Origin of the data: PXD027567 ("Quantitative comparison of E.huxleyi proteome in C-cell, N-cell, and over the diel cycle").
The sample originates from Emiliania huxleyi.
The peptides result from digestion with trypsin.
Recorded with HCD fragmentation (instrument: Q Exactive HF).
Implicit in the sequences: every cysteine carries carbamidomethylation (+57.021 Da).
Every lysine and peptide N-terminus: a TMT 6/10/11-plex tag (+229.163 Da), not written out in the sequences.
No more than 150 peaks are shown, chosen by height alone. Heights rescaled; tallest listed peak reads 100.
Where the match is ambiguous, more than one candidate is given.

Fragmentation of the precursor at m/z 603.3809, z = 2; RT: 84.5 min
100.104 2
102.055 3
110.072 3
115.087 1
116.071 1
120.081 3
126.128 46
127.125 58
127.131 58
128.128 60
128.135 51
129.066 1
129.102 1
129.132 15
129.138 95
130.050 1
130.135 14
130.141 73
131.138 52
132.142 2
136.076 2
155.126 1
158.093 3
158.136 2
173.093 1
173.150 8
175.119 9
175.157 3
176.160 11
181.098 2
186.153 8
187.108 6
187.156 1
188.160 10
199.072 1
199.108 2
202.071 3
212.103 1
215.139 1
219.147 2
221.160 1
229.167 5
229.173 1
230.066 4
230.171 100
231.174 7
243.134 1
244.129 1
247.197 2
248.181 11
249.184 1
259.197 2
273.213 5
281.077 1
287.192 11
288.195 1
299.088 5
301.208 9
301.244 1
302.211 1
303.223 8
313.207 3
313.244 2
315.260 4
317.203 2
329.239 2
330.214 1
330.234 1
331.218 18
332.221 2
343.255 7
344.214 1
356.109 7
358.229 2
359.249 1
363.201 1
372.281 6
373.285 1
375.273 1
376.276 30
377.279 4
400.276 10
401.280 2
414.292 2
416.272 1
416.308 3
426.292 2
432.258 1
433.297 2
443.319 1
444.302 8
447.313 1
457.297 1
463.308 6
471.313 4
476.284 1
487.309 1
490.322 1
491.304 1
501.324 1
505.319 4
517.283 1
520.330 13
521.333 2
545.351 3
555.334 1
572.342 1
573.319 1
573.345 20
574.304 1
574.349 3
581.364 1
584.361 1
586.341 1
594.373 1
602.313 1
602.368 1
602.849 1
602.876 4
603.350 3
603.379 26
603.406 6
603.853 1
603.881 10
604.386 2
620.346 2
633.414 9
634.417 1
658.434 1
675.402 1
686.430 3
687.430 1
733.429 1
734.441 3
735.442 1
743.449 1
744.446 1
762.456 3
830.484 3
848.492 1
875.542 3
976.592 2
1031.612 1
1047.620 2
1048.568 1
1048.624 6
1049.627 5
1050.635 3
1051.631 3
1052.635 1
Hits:
* TIEIGSK (99%)
Formula: C48[13C]8H98N10[15N]2O16
Protein: ATP synthase subunit delta, chloroplastic (atpD, Q4G398)
Location: 154-160
Specificity: one end was not made by the enzyme
Order taken from the database: none
Ions assigned: 102.055 -> E immonium, 126.128 -> reporter ion, 127.125 -> reporter ion, 127.131 -> reporter ion, 128.128 -> reporter ion, 128.135 -> reporter ion, 129.132 -> reporter ion, 129.138 -> reporter ion, 130.135 -> reporter ion, 130.141 -> reporter ion, 131.138 -> reporter ion, 132.142 -> reporter ion isotope, 230.171 -> intact tag, 231.174 -> intact tag isotope, 303.223 -> a1, 331.218 -> b1, 332.221 -> b1 isotope, 359.249 -> y1-17, 376.276 -> y1, 377.279 -> y1 isotope, 416.308 -> a2, 426.292 -> b2-18, 444.302 -> b2, 463.308 -> y2, 520.330 -> y3, 521.333 -> y3 isotope, 545.351 -> a3, 555.334 -> b3-18, 573.345 -> b3, 574.349 -> b3 isotope, 594.373 -> parent-18^2+, 603.379 -> parent^2+, 603.881 -> parent^2+ isotope, 604.386 -> parent^2+ 2nd isotope, 633.414 -> y4, 634.417 -> y4 isotope, 658.434 -> a4, 686.430 -> b4, 687.430 -> b4 isotope, 743.449 -> b5, 744.446 -> y5-18, 762.456 -> y5, 830.484 -> b6, 875.542 -> y6